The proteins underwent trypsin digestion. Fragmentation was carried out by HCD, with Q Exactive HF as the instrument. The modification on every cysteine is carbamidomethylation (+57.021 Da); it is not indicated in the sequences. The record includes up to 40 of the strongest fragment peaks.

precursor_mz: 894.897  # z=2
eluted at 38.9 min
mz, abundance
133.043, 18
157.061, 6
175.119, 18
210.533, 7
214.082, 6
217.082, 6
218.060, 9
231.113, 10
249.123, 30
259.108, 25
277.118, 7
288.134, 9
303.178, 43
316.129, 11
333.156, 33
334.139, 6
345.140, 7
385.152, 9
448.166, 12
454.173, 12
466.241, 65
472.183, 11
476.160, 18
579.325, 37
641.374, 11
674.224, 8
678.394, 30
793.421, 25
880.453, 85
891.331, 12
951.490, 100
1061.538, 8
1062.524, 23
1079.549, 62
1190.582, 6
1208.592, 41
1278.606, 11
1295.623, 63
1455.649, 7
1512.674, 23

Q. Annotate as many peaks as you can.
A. immonium C(cam) at 133.04; y1 at 175.12; int SE at 217.08; int GC at 218.06; a2 at 249.12; b2-H2O at 259.11; b2 at 277.12; y3 at 303.18; b3-H2O at 316.13; b3 at 334.14; int SEQ at 345.14; y4 at 466.24; b4-H2O at 476.16; y5 at 579.33; y6 at 678.39; y7 at 793.42; y8 at 880.45; b8-H2O at 891.33; y9 at 951.49; y10-H2O at 1061.54; y10-NH3 at 1062.52; y10 at 1079.55; y11-H2O at 1190.58; y11 at 1208.59; y12-NH3 at 1278.61; y12 at 1295.62; y13 at 1455.65; y14 at 1512.67

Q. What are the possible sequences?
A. EFGCSEQASDVIYGAR - very strong, 99%

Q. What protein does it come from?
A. Phospho-2-dehydro-3-deoxyheptonate aldolase (aroG, A0AAE5ZC10), residues 26 to 41; number of other genes with the same peptide: 1.